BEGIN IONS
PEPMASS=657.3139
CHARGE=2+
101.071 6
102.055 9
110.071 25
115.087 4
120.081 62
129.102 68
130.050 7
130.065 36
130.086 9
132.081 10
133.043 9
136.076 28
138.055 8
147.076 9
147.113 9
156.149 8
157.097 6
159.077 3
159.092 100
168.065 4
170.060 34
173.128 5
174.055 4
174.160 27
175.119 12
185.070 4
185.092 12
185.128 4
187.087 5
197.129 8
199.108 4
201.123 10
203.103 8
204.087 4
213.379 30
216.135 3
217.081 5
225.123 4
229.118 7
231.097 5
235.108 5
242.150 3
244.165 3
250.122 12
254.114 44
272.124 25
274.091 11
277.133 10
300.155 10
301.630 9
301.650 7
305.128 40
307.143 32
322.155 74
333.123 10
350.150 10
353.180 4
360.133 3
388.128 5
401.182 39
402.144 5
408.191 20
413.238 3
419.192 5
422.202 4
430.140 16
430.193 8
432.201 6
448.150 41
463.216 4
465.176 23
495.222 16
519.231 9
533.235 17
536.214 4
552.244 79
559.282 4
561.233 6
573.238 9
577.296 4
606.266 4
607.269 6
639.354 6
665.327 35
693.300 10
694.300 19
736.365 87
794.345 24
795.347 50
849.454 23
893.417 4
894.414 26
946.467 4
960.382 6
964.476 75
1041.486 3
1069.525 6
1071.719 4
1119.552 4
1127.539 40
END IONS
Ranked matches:
1) WYDIAIGSTC(+57.02)K (0.99)
Mods: carbamidomethylation on C10
Chemical formula: C59H88N14O18S
Monoisotopic mass: 1312.6122 Da
Precursor mass error: +0.8 ppm
Share of listed intensity explained: 45%
Precursor neutral mass: 1312.613 Da
Fragment annotation:
| m/z | ion |
|---|---|
| 147.11 | y1 |
| 307.14 | y2 |
| 408.19 | y3 |
| 495.22 | y4 |
| 552.24 | y5 |
| 665.33 | y6 |
| 736.37 | y7 |
| 849.45 | y8 |
| 964.48 | y9 |
| 1127.54 | y10 |
| 350.15 | b2 |
| 465.18 | b3 |
| 129.10 | y1-H2O |
| 130.09 | y1-NH3 |
| 946.47 | y9-H2O |
| 322.16 | a2 |
| 242.15 | AIG internal |
| 300.16 | DIA internal |
| 413.24 | DIAI internal |
| 463.22 | YDIA internal |
| 133.04 | immonium C(cam) |
| 136.08 | immonium Y |
| 159.09 | immonium W |

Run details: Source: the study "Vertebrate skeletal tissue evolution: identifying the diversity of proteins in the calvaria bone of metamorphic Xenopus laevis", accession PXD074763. The sample comes from Xenopus laevis. Recorded for this sample: material: calvaria bone (frontoparietal); time: stage NF60 (metamorphic tadpole). Enzyme used for proteolysis: trypsin. Source instrument: Q Exactive HF-X. Processing: isotope clusters collapsed and converted to charge 1; other peaks left as measured.